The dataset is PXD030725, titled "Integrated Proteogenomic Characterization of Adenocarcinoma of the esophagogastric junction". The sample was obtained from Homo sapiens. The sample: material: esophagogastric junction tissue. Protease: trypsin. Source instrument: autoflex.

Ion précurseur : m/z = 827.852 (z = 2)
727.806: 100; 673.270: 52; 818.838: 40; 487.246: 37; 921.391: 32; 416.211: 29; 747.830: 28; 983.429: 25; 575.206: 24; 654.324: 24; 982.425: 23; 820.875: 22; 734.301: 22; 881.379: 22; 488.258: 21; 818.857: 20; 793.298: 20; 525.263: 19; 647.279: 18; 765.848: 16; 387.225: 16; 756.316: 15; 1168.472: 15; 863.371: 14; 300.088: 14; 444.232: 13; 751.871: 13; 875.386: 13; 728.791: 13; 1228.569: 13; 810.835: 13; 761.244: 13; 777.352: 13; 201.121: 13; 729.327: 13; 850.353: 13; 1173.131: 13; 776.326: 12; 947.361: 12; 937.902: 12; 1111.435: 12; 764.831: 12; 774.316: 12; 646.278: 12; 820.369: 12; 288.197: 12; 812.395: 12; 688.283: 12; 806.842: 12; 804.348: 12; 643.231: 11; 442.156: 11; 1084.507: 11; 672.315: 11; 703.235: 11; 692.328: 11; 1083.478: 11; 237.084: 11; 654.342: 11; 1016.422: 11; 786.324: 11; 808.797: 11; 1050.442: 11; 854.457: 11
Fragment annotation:
mz,ion
487.246,y5
647.279,y6
734.301,y7
881.379,y8
982.425,y9
1228.569,y11
747.830,y13++
673.270,b5
774.316,b6
921.391,b7
1168.472,b9
863.371,y8-H2O
756.316,b6-H2O
688.283,b12-H2O++
818.857,p-H2O++
983.429,y9 M+1
What it could be:
- C[Carbamidomethyl]HEFVTFSC[Carbamidomethyl]PGADK (prob. 99%)
Formula: C71H103N19O23S2
Monoisotopic mass: 1653.6916 Da
Backbone bonds with an ion: 7 of 13
Precursor neutral mass: 1653.689 Da